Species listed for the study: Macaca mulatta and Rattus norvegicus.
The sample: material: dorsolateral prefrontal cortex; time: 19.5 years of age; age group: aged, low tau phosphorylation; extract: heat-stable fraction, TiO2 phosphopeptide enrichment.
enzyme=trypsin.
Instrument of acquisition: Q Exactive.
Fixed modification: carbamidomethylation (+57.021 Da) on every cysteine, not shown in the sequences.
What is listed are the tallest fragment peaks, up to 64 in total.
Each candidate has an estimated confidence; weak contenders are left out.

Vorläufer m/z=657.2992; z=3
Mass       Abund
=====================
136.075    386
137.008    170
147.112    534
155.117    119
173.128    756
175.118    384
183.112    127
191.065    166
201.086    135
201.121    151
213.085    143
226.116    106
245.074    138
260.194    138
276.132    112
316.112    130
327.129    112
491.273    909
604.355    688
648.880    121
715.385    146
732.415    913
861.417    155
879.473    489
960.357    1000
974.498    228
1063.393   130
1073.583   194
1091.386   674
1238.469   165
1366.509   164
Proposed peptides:
1. (-17.03)-QSSSSRDDNMFQIGKMR (confidence 0.90)
Mods: cyclisation to pyroglutamate on the N-terminus
Formula: C79H128N26O29S2
Precursor mass error: -1.2 ppm
Explained intensity: 58%
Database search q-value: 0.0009
Observed mass: 1968.876 Da
Labelled peaks: 175.118 (y1) | 276.132 (internal-FQ) | 491.273 (y4) | 604.355 (y5) | 715.385 (y6-NH3) | 732.415 (y6) | 879.473 (y7) | 960.357 (b9) | 1091.386 (b10) | 1238.469 (b11) | 1366.509 (b12)